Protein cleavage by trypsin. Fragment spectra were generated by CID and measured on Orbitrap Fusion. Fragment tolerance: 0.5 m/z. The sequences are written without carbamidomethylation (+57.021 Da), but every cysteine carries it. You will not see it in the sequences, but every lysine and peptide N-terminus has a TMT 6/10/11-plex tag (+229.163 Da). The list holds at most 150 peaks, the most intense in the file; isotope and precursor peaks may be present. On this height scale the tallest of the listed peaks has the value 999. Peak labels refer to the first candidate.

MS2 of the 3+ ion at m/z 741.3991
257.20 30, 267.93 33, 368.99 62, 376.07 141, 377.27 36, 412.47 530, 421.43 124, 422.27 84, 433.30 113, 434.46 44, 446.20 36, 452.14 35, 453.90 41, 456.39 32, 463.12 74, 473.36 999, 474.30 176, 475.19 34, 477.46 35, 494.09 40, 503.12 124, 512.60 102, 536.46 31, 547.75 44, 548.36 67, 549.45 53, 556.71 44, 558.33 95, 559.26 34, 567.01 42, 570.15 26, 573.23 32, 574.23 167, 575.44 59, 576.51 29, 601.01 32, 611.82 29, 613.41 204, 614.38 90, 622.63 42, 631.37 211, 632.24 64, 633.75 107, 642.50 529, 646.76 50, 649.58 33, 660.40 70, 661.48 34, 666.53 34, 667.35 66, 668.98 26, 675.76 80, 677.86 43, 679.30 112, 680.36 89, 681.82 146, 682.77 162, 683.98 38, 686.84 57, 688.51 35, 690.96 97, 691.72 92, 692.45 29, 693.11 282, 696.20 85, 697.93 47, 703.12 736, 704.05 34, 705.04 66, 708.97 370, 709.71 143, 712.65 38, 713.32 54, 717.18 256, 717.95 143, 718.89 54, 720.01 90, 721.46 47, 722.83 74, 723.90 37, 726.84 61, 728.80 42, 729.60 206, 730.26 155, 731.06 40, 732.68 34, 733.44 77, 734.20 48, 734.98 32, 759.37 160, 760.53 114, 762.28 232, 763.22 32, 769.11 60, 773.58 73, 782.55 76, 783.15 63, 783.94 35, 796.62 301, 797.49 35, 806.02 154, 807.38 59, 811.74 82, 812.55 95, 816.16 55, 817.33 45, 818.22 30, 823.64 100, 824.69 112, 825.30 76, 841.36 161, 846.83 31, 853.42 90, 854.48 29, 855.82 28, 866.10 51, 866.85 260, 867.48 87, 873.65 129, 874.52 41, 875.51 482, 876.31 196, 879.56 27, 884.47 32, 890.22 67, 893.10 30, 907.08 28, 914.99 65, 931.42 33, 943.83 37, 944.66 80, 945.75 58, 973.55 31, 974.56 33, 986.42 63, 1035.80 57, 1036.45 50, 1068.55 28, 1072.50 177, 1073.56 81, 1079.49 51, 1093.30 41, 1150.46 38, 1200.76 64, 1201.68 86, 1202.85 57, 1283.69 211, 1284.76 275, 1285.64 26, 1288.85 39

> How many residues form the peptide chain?
It has 16 residues.

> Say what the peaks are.
- 376.07: y_1+ +K
- 473.36: y_2+ +P
- 574.23: y_3+ +T
- 631.37: y_4+ +G
- 841.36: y_6+ +PL
- 421.43: y_6++
- 1150.46: y_8+ +QT(+79.97)
- 675.76: y_10++ +AQ
- 446.20: b_2+ +SE
- 660.40: b_4+ +TL
- 759.37: b_5+ +V
- 1072.50: b_8+ +NAQ
- 796.62: b_12++
- 875.51: b_14++ +GT
- 613.41: y_4-H2O+
- 1283.69: b_10-H3PO4+
- 642.50: b_10-H3PO4++
- 690.96: b_11-H3PO4++
- 944.66: y_15-H2O++ or b_7+
- 708.97: p-H3PO4+++
- 377.27: y_1+ isotope
- 474.30: y_2+ isotope
- 614.38: y_4-H2O+ isotope
- 632.24: y_4+ isotope
- 661.48: b_4+ isotope
- 1073.56: b_8+ isotope

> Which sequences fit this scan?
- SETLVNAQQT(+79.97)PLGTPK [very strong, 99%]

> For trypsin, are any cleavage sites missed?
No site was missed.

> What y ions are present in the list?
y1, y2, y3, y4, y6, y8 and y10.

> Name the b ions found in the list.
b2, b4, b5, b8, b12 and b14.